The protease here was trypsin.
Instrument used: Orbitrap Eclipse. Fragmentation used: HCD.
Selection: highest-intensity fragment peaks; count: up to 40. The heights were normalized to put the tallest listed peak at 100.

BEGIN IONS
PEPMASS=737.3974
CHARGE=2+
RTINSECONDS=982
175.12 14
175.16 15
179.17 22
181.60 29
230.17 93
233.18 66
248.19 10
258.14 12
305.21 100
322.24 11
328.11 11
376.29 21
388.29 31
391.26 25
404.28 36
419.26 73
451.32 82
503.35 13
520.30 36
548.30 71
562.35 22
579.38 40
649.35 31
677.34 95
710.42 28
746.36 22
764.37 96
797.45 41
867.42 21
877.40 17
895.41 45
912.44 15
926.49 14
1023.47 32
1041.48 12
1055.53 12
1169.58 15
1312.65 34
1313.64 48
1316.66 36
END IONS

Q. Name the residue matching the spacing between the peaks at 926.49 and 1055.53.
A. Observed difference: 129.04. Matching residue: glutamate (E). Residue mass: 129.04.

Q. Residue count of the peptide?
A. It has 7 residues.

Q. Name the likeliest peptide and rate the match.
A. [TMTpro]-NEESMQK[TMTpro] (prob. 0.99)

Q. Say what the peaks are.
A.
intact tag	305.21
a1	391.26
b1	419.26
y1	451.32
a2	520.30
b2	548.30
y2-NH3	562.35
y2	579.38
a3	649.35
b3	677.34
y3	710.42
b4-H2O	746.36
b4	764.37
y4	797.45
a5	867.42
b5-H2O	877.40
b5	895.41
y5	926.49
b6	1023.47
y6	1055.53

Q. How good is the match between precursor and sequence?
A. The calculated m/z equals 737.3968; accordingly, the error equals +0.8 ppm.

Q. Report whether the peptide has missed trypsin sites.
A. No missed cleavages.